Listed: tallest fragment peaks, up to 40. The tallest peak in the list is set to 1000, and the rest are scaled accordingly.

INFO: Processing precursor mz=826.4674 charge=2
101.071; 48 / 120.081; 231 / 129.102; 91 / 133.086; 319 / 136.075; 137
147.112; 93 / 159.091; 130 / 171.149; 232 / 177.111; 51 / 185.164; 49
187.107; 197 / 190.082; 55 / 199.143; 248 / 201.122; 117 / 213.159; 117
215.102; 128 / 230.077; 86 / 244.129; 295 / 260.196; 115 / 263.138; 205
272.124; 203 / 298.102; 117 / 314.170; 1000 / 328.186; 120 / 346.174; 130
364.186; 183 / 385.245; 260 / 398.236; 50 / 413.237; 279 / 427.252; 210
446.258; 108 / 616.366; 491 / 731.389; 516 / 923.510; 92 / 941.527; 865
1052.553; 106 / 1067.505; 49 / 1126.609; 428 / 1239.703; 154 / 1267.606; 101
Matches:
1) VVDVLGQPIDGLGELK (prob. 0.99)
Modifications: none; Elemental formula: C74H126N18O24; Theoretical neutral mass: 1650.9192 Da; Mass error: +0.6 ppm; Share of listed intensity explained: 71%; Observed mass: 1650.920 Da; Residues the ladder does not order: G6-Q7, P8-I9, G11-L12, G13-E14
Peak assignments: 101.071 (imm. Q), 129.102 (y1-H2O+), 147.112 (y1+), 171.149 (a2+), 185.164 (int(VL-CO)), 187.107 (int(VD-CO)), 199.143 (b2+), 213.159 (int(VL)), 215.102 (int(VD)), 260.196 (y2+), 314.170 (b3+), 328.186 (int(DVL)), 385.245 (a4+), 398.236 (int(VLGQ)), 413.237 (b4+), 427.252 (int(VDVL)), 446.258 (y4+), 616.366 (y6+), 731.389 (y7+), 923.510 (y9-H2O+), 941.527 (y9+), 1052.553 (y10-NH3+), 1126.609 (y11+), 1239.703 (y12+)

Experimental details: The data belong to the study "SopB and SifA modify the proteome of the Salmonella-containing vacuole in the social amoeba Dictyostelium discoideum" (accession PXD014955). The study covers Dictyostelium discoideum and Salmonella enterica subsp. enterica serovar Typhimurium str. 14028S. The sample: fraction: gel slice 2. The proteins had been digested by trypsin. Spectra were recorded on Q Exactive using HCD fragmentation.